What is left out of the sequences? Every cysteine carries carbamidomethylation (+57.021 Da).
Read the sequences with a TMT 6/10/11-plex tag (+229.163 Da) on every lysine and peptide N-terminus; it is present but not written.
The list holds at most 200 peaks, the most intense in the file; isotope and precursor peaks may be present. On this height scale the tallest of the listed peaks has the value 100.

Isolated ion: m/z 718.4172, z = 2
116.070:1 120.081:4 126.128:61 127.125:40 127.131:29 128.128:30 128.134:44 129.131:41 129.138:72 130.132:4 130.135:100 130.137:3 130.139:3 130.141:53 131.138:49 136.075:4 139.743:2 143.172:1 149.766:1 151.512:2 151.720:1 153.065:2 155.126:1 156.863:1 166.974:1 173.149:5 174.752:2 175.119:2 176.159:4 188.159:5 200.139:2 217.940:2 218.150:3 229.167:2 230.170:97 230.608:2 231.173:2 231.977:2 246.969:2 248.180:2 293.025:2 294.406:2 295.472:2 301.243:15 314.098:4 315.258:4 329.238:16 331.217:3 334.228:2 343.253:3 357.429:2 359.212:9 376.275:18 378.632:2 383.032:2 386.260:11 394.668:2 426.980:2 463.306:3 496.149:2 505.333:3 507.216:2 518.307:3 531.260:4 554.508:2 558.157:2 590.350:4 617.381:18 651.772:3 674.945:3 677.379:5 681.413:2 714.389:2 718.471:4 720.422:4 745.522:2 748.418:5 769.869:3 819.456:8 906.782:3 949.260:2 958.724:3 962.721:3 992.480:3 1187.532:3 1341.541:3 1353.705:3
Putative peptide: VGFGSAAPGSK (prob. 0.99)
Formula: C59[13C]8H108N14[15N]2O18
Monoisotopic mass: 1434.8237 Da
Mass error: -2.7 ppm
Intensity explained: 83%
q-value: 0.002
Precursor neutral mass: 1434.820 Da
Order not shown by the fragments: F3-G4, P8-G9
Assigned peaks:
- Imm-F, 120.081
- reporter, 126.128
- reporter, 127.125
- reporter, 127.131
- reporter, 128.128
- reporter, 128.134
- reporter, 129.131
- reporter, 129.138
- reporter, 130.132
- reporter, 130.135
- reporter, 130.137
- reporter, 130.139
- reporter, 130.141
- reporter, 131.138
- cleaved tag, 230.170
- cleaved tag+i, 231.173
- a1, 301.243
- b1, 329.238
- y1, 376.275
- b2, 386.260
- y2, 463.306
- a3, 505.333
- b4, 590.350
- y4, 617.381
- b5, 677.379
- a6, 720.422
- b6, 748.418
- b7, 819.456

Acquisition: Protease: trypsin. Fragmentation by HCD; spectra measured on Q Exactive.